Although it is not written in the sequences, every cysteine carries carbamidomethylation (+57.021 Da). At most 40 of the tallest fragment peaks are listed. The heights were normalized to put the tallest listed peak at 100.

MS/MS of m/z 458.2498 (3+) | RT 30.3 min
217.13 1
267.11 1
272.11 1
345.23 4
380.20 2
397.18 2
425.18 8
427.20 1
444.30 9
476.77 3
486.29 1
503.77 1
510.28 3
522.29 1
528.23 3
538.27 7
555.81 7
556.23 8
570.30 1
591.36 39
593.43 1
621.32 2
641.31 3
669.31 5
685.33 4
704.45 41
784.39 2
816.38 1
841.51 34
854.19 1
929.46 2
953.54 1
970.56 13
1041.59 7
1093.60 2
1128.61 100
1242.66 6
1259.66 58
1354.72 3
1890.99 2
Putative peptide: LMSAEHLFVLGR (prob. 0.99)
Modifications: none
Calculated mass: 1371.7333 Da
Explained intensity: 86%
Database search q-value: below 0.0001
Measured neutral mass: 1371.728 Da
Order not shown by the fragments: L10-R12
Peak assignments:
217.13 → a2
267.11 → int. EH
345.23 → y3
425.18 → int. SAEH
444.30 → y4
476.77 → y8-H2O^2
555.81 → y10-H2O^2
591.36 → y5
621.32 → y11-H2O^2
641.31 → a6
669.31 → b6
704.45 → y6
841.51 → y7
929.46 → b8
970.56 → y8
1041.59 → y9
1128.61 → y10
1259.66 → y11

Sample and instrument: The analysed material came from Phytophthora nicotianae. Experimental condition: material: zoospore flagella membrane fraction; time: zoospore stage; medium: V8 liquid medium, then 2% water agar for 7 days, zoospores released in water; extract: membrane-enriched (Mem-PER), SDS-PAGE gel band in-gel tryptic digest. Enzyme: trypsin. The mass spectrometer used for acquisition was timsTOF Pro.